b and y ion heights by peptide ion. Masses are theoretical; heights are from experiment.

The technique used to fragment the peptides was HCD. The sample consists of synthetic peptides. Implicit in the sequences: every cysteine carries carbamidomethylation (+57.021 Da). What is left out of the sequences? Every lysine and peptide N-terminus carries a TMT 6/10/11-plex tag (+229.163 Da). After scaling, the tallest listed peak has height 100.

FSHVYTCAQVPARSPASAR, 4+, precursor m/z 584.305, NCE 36
175.119	22	y_1
246.156	2	y_2
301.168	69	b_3²⁺
350.703	20	b_4²⁺
377.239	9	b_1
432.234	7	b_5²⁺
456.754	16	y_9²⁺
464.271	38	b_2
482.758	3	b_6²⁺
501.278	6	y_5
506.288	7	y_10²⁺
570.318	20	y_11²⁺
588.310	6	y_6
601.330	100	b_3
605.836	29	y_12²⁺
662.321	4	b_9²⁺
685.852	40	y_13²⁺
700.398	17	b_4
736.375	86	y_14²⁺
795.900	3	b_12²⁺
817.907	99	y_15²⁺
863.461	3	b_5
867.441	14	y_16²⁺
912.501	3	y_9

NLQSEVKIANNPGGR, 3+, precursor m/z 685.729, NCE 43
175.119	43	y_1
232.140	7	y_2
289.162	5	y_3
344.213	100	b_1
386.215	53	y_4
457.297	36	b_2
500.258	13	y_5
585.356	36	b_3
614.300	7	y_6
629.382	16	b_7²⁺
672.388	18	b_4
685.338	18	y_7
685.924	3	b_8²⁺
778.464	2	b_10²⁺
798.422	12	y_8
801.430	42	b_5
900.499	17	b_6
1155.680	3	y_9

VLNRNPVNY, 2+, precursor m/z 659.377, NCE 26
182.081	4	y_1
296.124	23	y_2
329.239	25	b_1
356.737	6	b_4²⁺
413.758	39	b_5²⁺
442.323	11	b_2
462.285	5	b_6²⁺
492.245	16	y_4
511.819	65	b_7²⁺
556.366	5	b_3
568.841	100	b_8²⁺
606.288	5	y_5
712.467	10	b_4
876.432	14	y_7
989.516	47	y_8
1022.631	22	b_7

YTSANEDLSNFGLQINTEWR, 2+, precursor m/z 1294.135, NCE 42
175.119	64	y_1
361.198	92	y_2
393.234	100	b_1
490.241	11	y_3
494.281	66	b_2
581.313	59	b_3
591.289	13	y_4
652.350	37	b_4
705.331	18	y_5
766.393	32	b_5
818.416	11	y_6
895.436	24	b_6
946.474	11	y_7
1010.463	67	b_7
1116.580	14	y_9
1123.547	19	b_8
1210.579	7	b_9
1263.648	11	y_10
1324.622	8	b_10
1464.723	7	y_12
1577.807	10	y_13

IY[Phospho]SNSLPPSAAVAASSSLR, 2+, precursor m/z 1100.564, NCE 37
175.119	13	y_1
343.254	23	b_1
375.235	4	y_3
462.267	4	y_4
549.299	4	y_5
586.284	7	b_2
607.330	3	y_13²⁺
620.336	4	y_6
673.316	4	b_3
691.373	8	y_7
707.388	3	y_15²⁺
787.359	15	b_4
790.442	4	y_8
861.479	7	y_9
874.391	13	b_5
932.516	3	y_10
987.475	18	b_6
1019.548	4	y_11
1116.601	13	y_12
1213.654	100	y_13
1326.738	8	y_14
1413.770	6	y_15
1527.812	3	y_16
1614.845	4	y_17